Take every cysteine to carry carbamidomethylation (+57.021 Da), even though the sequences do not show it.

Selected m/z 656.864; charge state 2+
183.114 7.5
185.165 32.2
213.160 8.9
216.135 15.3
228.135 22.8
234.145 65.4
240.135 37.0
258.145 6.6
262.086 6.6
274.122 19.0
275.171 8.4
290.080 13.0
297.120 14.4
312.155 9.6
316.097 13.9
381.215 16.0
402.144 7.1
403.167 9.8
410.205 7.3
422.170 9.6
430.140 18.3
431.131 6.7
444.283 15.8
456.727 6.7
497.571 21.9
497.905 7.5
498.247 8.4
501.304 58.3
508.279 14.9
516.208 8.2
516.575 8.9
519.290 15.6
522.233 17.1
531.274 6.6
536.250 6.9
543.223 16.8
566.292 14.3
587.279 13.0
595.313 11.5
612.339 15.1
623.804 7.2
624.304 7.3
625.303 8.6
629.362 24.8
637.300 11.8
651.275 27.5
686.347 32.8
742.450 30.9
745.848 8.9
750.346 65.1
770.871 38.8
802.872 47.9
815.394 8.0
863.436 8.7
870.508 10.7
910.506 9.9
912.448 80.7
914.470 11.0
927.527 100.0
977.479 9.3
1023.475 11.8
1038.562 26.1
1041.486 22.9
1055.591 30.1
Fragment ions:
mz,ion
234.145,y2 +SK
444.283,y4 +PI
501.304,y5 +G
629.362,y6 +Q
742.450,y7 +L
870.508,y8 +Q
927.527,y9 +G
1055.591,y10 +Q
258.145,b3 +GTV
216.135,y2-H2O
612.339,y6-NH3
910.506,y9-NH3
1038.562,y10-NH3
519.290,y10-H2O 2+
240.135,b3-H2O
First choice: GTVQGQLQGPISK
Probability correct: 99%
Molecular formula: C56H97N17O19 | Calculated monoisotopic mass: 1311.7147 Da | Intensity explained: 37% | Backbone bonds with an ion: 8 of 12 | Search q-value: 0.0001 | Organism: Homo sapiens | Neutral mass: 1311.713 Da
Probably co-isolated: ICEPGYSPTYK (2+, m/z 657.81): b2 274.122, b3 403.167, y4 508.279, y5 595.313, y7 815.394, y8 912.448, y9 1041.486

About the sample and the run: Origin (species): Homo sapiens. The sample: health: colorectal cancer. Digest: trypsin. These are HCD spectra acquired on Q Exactive.